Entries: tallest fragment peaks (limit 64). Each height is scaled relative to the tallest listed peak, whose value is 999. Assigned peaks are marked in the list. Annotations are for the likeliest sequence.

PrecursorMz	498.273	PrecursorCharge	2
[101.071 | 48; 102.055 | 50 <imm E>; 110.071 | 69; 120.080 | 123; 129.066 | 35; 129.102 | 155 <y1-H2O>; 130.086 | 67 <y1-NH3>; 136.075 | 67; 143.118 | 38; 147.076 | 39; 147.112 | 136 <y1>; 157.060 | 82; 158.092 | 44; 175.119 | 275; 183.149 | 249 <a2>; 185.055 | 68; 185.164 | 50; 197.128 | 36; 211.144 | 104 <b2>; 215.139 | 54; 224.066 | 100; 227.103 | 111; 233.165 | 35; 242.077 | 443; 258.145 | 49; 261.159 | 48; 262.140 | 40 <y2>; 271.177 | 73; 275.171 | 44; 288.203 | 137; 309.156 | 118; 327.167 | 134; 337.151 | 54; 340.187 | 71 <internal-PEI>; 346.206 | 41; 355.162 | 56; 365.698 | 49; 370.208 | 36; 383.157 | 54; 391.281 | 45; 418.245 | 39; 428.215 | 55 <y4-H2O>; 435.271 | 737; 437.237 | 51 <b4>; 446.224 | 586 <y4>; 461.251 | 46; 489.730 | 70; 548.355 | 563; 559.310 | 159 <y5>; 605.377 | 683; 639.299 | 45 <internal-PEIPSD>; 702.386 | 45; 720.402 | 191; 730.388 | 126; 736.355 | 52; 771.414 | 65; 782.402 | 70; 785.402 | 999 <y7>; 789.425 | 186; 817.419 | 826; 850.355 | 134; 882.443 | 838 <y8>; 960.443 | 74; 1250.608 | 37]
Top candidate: LPPEIPSDK
ID confidence: confident, 99%
PTMs: none
Chemical formula: C45H74N10O15
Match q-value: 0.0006
Neutral mass: 994.531 Da
Order not shown by the fragments: P3-E4, P6-S7

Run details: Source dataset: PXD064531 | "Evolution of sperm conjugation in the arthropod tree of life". Conditions of this sample: organism: Cuerna striata; material: spermatostyles (pooled from several males); extract: SDS-PAGE gel slice, in-gel tryptic digest; fraction: gel slice 2. Peptides were produced with trypsin as the protease. Analysis was carried out on Orbitrap Fusion Lumos.